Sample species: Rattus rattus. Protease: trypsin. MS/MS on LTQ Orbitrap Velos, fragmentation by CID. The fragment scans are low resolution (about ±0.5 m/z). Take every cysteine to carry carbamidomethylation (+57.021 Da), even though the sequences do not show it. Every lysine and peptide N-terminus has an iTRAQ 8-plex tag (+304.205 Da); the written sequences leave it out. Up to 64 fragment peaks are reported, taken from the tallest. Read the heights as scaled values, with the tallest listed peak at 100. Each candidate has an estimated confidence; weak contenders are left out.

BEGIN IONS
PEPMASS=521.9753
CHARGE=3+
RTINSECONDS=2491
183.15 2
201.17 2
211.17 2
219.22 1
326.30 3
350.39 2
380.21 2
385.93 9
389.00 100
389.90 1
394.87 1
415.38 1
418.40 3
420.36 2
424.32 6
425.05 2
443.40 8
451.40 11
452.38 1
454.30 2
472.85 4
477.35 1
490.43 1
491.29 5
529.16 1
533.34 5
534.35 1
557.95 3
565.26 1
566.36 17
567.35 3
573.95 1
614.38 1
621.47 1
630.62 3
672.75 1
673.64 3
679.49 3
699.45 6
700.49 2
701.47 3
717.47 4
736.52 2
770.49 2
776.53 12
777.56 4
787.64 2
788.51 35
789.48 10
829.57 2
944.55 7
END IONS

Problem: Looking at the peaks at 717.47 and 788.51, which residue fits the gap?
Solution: They sit 71.04 apart, and that matches alanine (A) (residue mass 71.04).

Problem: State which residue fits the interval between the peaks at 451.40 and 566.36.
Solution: Observed 114.96, residue mass 115.03, matched to aspartate (D).

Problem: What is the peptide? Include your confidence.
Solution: IDPSAPLDK
Probability: 99%
Close rivals: none

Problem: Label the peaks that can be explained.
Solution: 451.40 y1, 566.36 y2, 679.49 y3, 776.53 y4, 389.00 y4(2+), 424.32 y5(2+), 418.40 b1, 533.34 b2, 717.47 b4, 788.51 b5, 443.40 b6(2+), 699.45 b4-18, 385.93 b5-18(2+), 452.38 y1 iso1, 534.35 b2 iso1, 567.35 y2 iso1, 700.49 b4-18 iso1, 777.56 y4 iso1, 789.48 b5 iso1

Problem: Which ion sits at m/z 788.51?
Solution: Peak m/z 788.51 -> b5: the first 5 residues (IDPSA), charge 1+.

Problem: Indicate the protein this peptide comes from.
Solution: Alcohol dehydrogenase class-3 (Adh5, P12711, Rattus norvegicus), residues 160 to 168 (shared; other genes: 1).